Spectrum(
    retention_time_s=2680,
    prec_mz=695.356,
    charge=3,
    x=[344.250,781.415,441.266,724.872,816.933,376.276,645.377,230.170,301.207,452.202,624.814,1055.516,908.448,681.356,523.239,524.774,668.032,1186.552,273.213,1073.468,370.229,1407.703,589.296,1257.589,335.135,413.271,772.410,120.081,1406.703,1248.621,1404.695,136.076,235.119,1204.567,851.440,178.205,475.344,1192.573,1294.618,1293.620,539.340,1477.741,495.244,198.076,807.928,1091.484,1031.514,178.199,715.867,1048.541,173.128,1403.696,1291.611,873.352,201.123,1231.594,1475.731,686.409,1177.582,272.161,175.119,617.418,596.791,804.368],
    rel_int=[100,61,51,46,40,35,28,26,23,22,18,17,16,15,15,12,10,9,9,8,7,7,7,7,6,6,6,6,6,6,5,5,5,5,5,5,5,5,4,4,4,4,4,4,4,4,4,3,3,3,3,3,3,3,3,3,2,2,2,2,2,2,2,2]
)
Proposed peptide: [TMT6plex]-AC[Trioxidation]ALSIAESC[Carbamidomethyl]RPGDK[TMT6plex] [90%]
Modified residues: a TMT 6/10/11-plex tag on the N-terminus, trioxidation on C2, carbamidomethylation on C10 and a TMT 6/10/11-plex tag on K15
Chemical formula: C79[13C]8H148N22[15N]2O30S2
Explained intensity: 53%
From protein: Succinate dehydrogenase [ubiquinone] flavoprotein subunit, mitochondrial (Sdha, Q8K2B3)
Residues: 466-480
Species: Mus musculus
Neutral mass: 2083.046 Da
Explained peaks: 173.128 is LS-28 internal | 201.123 is LS internal | 230.170 is tag ion | 272.161 is ALS internal | 273.213 is a1 | 301.207 is b1 | 376.276 is y1 | 452.202 is b2 | 495.244 is a3 | 523.239 is b3 | 524.774 is y7(2+) | 589.296 is y8(2+) | 624.814 is y9(2+) | 645.377 is y4 | 681.356 is y10(2+) | 715.867 is y11-18(2+) | 724.872 is y11(2+) | 772.410 is y12-18(2+) | 781.415 is y12(2+) | 807.928 is y13-18(2+) | 816.933 is y13(2+) | 1031.514 is y7-17 | 1048.541 is y7 | 1177.582 is y8 | 1231.594 is y9-17 | 1248.621 is y9

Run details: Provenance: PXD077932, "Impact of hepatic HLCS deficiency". Organism: Mus musculus. Digest: trypsin. These are HCD spectra acquired on Orbitrap Fusion Lumos.